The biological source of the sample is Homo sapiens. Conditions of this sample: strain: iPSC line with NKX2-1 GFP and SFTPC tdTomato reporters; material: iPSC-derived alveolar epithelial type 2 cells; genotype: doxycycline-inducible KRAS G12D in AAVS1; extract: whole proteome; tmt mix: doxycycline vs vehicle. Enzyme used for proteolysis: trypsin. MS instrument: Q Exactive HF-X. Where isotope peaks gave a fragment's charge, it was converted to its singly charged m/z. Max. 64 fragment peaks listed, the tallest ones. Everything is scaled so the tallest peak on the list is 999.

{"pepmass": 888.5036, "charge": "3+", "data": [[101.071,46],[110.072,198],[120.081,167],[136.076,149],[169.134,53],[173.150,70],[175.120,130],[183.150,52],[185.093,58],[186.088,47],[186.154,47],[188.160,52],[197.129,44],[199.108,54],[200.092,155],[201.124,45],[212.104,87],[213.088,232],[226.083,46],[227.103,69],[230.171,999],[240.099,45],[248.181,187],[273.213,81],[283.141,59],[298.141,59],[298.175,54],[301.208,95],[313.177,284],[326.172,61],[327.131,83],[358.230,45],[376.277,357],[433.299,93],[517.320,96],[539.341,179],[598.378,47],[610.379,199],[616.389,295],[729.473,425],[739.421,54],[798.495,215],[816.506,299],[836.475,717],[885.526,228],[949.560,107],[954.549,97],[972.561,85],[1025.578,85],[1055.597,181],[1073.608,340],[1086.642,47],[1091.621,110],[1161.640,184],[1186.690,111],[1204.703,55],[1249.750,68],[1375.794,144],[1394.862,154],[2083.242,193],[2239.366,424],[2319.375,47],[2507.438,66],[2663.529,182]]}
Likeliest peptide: [TMT6plex]-SLSVLSSSTIIANPDIPEAYK[TMT6plex]
Estimated confidence: confident, 99%
Also possible: nothing close
Chemical formula: C114[13C]8H201N25[15N]2O38
Mass error: +2.1 ppm
Share of listed intensity explained: 63%
Protein match: Replication protein A 70 kDa DNA-binding subunit (RPA1, P27694)
Location: 390-410
Measured neutral mass: 2662.489 Da
Identified fragments: 136.076 Imm-Y, 185.093 PD-CO internal, 186.088 AN internal, 199.108 PE-CO internal, 201.124 LS internal, 212.104 NP internal, 213.088 PD internal, 227.103 PE internal, 230.171 tag ion, 283.141 ANP internal, 298.141 PEA internal, 326.172 PDI internal, 327.131 NPD internal, 376.277 y1+, 517.320 b3+, 539.341 y2+, 598.378 b4-H2O+, 610.379 y3+, 616.389 b4+, 729.473 b5+, 739.421 y4+, 798.495 b6-H2O+, 816.506 b6+, 836.475 y5+, 885.526 b7-H2O+, 949.560 y6+, 972.561 b8-H2O+, 1073.608 b9-H2O+, 1091.621 b9+, 1161.640 y8+, 1186.690 b10-H2O+, 1204.703 b10+